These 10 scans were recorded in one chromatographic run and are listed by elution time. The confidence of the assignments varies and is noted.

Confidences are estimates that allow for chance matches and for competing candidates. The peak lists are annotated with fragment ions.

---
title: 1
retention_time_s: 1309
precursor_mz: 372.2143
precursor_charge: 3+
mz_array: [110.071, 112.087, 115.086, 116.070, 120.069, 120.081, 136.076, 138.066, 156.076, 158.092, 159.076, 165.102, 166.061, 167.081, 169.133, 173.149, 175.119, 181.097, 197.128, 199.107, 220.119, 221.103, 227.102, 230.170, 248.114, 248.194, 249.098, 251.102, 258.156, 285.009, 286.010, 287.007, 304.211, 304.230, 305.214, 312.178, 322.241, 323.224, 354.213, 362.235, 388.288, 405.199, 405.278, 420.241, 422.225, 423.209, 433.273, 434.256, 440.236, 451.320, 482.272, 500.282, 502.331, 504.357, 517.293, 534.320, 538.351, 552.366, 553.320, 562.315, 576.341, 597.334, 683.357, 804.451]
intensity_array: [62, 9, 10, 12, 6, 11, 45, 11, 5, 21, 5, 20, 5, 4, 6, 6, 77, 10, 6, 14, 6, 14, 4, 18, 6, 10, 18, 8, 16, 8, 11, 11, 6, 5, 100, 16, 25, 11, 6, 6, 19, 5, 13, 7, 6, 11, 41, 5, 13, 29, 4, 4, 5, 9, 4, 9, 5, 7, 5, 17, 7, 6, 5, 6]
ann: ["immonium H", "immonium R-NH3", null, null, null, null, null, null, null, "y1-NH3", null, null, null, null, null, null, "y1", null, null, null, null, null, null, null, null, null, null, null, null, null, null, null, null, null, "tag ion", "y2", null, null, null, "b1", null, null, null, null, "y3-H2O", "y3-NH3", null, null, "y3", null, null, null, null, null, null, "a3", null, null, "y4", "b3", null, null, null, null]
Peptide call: (tmtpro)-GEAIQHR (leaning, 80%) or something else (doubtful, 20%)

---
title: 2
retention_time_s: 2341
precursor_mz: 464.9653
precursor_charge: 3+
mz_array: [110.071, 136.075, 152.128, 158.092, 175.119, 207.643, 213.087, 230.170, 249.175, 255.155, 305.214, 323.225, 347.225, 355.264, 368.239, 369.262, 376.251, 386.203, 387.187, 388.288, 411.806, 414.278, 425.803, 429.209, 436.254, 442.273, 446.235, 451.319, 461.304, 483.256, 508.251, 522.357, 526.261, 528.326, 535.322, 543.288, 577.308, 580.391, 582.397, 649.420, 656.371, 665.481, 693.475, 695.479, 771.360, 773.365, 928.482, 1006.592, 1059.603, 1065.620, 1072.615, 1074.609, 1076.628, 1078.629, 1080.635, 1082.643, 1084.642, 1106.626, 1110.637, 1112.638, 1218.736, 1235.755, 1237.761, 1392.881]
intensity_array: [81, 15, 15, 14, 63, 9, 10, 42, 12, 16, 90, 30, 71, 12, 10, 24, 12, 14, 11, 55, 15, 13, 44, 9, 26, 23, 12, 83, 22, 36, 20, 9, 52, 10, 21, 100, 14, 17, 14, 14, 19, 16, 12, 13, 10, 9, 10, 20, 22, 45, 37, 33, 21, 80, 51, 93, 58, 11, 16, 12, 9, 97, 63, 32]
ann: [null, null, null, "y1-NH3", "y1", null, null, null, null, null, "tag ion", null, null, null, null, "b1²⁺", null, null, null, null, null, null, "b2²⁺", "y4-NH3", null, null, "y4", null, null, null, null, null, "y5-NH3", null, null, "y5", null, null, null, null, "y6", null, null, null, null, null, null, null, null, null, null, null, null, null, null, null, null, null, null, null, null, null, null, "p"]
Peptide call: (tmtpro)-K(tmtpro)IPPSSR (leaning, 75%) or something else (doubtful, 25%)

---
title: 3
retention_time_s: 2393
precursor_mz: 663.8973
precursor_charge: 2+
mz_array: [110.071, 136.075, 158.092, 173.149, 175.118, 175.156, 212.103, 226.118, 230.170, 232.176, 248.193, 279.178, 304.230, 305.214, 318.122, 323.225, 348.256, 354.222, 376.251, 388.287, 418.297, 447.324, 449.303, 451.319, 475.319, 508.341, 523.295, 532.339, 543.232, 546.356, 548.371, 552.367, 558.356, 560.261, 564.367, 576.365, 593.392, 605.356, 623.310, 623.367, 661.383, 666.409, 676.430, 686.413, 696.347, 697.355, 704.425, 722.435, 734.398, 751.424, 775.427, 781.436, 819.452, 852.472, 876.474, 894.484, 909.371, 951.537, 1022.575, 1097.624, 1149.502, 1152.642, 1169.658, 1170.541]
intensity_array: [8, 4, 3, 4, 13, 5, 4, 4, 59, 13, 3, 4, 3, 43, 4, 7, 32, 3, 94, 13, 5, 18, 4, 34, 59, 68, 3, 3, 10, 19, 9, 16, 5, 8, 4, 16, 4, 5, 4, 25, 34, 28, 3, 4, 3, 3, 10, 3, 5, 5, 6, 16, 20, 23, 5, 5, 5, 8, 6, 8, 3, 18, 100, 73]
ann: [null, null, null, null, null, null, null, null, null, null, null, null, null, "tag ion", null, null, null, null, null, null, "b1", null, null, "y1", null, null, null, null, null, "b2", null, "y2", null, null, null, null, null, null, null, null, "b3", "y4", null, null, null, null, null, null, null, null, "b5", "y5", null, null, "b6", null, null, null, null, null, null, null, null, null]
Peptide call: (tmtpro)-LQDGGTK(tmtpro) (doubtful, 35%) or something else (leaning, 65%)

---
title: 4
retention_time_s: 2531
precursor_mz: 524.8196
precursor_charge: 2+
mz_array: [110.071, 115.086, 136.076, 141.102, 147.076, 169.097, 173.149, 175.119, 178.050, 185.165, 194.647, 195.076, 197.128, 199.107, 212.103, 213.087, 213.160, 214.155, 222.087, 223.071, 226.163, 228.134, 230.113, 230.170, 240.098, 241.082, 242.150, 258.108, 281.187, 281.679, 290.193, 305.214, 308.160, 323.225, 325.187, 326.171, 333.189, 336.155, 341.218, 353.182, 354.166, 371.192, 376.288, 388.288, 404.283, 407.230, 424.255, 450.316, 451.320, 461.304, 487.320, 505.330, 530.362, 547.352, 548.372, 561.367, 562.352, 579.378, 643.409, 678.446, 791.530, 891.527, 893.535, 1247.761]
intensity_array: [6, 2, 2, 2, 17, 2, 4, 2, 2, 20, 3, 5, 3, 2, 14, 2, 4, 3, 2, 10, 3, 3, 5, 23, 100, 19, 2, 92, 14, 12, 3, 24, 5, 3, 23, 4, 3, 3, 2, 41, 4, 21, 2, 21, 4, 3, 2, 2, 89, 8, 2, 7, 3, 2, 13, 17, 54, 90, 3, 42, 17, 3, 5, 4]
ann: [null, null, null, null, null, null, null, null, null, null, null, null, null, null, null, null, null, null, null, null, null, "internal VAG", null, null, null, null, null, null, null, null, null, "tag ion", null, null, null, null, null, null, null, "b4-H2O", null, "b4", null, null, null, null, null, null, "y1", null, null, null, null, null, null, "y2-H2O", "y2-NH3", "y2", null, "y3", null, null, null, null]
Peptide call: (ac)-TVAGVQK(tmtpro) (doubtful, 30%) or something else (leaning, 70%)

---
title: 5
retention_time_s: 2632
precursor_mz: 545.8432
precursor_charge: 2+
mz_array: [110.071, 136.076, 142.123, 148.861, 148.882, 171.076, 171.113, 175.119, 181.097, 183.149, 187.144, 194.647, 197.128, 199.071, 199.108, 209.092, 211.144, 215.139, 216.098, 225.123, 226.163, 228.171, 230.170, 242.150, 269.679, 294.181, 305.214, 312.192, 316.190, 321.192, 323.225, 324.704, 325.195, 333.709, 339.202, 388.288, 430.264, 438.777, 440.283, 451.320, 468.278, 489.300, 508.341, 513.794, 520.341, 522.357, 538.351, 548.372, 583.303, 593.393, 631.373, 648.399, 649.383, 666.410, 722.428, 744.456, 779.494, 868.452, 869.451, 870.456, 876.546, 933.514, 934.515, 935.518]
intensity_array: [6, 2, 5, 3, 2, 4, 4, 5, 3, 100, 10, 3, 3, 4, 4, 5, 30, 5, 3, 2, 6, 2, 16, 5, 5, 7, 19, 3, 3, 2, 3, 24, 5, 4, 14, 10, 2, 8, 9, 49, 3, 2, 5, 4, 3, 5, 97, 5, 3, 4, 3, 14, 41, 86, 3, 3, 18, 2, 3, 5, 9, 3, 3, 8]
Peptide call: no confident match

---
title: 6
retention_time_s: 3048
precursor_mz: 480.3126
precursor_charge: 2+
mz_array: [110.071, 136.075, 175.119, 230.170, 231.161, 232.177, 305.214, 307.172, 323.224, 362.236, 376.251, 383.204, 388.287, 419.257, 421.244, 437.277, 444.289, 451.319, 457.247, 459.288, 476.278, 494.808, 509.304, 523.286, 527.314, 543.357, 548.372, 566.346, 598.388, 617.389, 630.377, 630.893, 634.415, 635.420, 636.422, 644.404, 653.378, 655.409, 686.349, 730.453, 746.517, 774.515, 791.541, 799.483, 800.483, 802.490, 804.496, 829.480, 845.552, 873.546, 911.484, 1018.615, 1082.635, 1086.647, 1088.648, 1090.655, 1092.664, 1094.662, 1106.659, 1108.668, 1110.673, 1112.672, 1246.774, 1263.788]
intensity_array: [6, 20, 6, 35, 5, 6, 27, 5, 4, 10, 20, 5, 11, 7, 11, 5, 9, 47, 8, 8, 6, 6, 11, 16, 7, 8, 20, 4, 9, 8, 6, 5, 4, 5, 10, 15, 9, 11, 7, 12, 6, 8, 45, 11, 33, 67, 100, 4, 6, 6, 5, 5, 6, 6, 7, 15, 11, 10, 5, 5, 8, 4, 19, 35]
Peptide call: no confident match

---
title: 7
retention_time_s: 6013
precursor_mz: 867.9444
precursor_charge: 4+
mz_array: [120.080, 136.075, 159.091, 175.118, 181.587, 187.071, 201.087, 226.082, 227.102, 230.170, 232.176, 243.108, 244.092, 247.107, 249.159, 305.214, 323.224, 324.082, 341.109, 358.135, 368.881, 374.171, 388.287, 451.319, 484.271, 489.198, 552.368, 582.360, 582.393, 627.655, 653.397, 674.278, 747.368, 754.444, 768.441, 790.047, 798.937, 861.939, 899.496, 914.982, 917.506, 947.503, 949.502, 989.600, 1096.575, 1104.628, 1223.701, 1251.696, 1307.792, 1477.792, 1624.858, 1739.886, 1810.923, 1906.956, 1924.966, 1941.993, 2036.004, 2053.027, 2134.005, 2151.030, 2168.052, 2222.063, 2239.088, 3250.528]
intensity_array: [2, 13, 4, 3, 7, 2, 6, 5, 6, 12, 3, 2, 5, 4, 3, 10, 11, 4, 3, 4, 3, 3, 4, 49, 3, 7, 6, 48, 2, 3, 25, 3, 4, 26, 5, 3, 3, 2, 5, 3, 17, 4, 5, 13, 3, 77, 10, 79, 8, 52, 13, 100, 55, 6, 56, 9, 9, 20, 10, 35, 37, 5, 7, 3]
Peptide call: no peptide assigned

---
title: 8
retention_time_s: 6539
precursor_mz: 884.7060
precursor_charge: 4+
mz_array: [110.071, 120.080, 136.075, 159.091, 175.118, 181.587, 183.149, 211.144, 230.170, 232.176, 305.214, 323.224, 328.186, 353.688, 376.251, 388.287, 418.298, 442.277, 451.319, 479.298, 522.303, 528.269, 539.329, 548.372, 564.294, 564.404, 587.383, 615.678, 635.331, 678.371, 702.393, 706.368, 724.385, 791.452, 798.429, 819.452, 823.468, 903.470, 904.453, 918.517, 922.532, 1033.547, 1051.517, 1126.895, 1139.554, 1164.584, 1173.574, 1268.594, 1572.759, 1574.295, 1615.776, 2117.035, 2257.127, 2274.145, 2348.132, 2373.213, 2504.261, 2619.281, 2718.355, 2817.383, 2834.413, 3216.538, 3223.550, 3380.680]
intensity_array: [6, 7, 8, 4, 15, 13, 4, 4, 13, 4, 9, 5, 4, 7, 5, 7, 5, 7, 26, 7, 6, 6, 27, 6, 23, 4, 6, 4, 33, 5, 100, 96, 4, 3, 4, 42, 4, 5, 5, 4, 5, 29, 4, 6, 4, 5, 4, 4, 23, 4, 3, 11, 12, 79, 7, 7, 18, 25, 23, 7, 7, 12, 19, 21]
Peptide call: unknown

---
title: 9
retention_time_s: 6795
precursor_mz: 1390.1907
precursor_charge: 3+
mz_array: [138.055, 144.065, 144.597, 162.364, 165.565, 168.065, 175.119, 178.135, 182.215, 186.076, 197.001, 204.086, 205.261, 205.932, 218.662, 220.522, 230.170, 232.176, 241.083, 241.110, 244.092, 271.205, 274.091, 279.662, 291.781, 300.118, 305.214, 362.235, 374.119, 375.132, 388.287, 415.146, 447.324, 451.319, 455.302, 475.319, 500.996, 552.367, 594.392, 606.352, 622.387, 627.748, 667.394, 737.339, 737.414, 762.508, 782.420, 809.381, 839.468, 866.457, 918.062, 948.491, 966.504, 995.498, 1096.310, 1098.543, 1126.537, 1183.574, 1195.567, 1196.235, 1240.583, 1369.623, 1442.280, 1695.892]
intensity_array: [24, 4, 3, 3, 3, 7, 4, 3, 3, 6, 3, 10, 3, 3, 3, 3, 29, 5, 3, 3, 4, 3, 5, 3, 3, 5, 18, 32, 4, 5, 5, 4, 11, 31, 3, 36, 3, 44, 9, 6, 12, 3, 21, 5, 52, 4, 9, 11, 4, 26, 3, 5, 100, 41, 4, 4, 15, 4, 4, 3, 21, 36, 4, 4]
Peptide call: not identified

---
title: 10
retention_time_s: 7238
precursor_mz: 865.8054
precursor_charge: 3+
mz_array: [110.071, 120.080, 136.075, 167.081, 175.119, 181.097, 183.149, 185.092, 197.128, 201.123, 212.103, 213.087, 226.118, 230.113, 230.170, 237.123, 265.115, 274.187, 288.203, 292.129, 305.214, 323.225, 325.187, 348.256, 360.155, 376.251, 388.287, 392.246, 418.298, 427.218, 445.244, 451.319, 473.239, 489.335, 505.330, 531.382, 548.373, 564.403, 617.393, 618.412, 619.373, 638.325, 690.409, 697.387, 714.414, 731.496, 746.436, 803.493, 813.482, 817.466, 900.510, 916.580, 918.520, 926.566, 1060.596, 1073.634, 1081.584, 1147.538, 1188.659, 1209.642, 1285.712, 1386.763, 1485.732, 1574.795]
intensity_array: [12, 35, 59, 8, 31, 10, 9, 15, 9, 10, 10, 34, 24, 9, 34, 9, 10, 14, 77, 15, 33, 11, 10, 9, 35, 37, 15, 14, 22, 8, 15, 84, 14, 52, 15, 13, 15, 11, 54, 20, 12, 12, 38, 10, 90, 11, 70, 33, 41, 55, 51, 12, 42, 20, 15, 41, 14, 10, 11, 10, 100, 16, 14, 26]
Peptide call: unknown

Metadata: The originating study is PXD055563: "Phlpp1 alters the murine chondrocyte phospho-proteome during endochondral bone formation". The sample analysed here came from Mus musculus. Conditions of this sample: material: chondrocytes; extract: total protein (unenriched); fraction: 04. Protease for the digest: trypsin. MS/MS acquired on Orbitrap Fusion Lumos.